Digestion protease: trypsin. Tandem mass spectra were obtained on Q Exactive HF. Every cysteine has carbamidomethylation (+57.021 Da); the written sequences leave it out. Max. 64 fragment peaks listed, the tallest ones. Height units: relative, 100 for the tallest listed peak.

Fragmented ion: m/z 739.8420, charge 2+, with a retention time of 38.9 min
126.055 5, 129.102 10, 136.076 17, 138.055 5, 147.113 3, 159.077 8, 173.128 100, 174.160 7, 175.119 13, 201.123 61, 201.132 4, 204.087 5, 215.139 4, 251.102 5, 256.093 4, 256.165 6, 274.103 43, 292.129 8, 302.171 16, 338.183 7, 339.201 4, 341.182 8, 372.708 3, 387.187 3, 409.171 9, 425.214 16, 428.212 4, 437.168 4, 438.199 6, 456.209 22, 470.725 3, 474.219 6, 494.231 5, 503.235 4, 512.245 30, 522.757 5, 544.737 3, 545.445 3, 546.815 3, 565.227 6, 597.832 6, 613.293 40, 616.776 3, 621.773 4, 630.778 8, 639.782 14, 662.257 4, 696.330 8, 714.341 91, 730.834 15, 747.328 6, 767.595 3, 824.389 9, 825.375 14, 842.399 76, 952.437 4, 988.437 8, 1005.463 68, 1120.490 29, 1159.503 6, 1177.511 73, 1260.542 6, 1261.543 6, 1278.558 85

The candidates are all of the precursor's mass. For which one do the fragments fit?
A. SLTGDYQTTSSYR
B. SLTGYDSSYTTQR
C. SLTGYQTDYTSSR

SLTGDYQTTSSYR, candidate A.

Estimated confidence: almost certain, 99%
Matched peaks:
175.119	y_1
338.183	y_2
425.214	y_3
512.245	y_4
613.293	y_5
714.341	y_6
842.399	y_7
1005.463	y_8
503.235	y_8^2
1120.490	y_9
1177.511	y_10
1278.558	y_11
639.782	y_11^2
696.330	y_12^2
201.123	b_2
302.171	b_3
474.219	b_5
494.231	y_4-H2O
824.389	y_7-H2O
825.375	y_7-NH3
988.437	y_8-NH3
1159.503	y_10-H2O
1260.542	y_11-H2O
1261.543	y_11-NH3
630.778	y_11-H2O^2
341.182	b_4-H2O
456.209	b_5-H2O
747.328	b_7-H2O
173.128	a_2
730.834	precursor-H2O^2
159.077	internal-TG
215.139	internal-LT
251.102	internal-SY
256.093	internal-TGD-H2O
274.103	internal-TGD
292.129	internal-YQ
387.187	internal-LTGD
437.168	internal-TGDY
136.076	imm(Y)